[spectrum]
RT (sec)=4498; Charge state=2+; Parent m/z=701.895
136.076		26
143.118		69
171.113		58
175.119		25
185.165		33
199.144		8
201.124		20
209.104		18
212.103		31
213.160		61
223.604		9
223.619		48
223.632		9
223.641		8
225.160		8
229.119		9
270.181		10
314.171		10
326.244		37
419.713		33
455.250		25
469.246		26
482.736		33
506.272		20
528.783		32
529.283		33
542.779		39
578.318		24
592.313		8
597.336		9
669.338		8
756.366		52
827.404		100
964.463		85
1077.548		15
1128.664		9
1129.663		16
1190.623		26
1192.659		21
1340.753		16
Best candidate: IVLLHASYPFSR
Assignment confidence: more likely than not
Runners-up: LVLLHASYPFSR [less likely]
Observed mass: 1401.775 Da
Interpreted peaks under the best match:
* 175.119 = y1
* 506.272 = y4
* 669.338 = y5
* 756.366 = y6
* 827.404 = y7
* 964.463 = y8
* 482.736 = y8++
* 1077.548 = y9
* 1190.623 = y10
* 213.160 = b2
* 326.244 = b3
* 185.165 = a2
* 209.104 = internal HA
* 136.076 = imm Y

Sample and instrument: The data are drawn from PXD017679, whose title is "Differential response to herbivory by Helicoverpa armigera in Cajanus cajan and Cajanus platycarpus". The sample is from Cajanus cajan. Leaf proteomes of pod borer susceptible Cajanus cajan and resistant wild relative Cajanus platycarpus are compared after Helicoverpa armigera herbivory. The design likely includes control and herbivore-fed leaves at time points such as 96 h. Recorded for this sample: material: leaf. Digest: trypsin. The spectra were recorded on Q Exactive HF.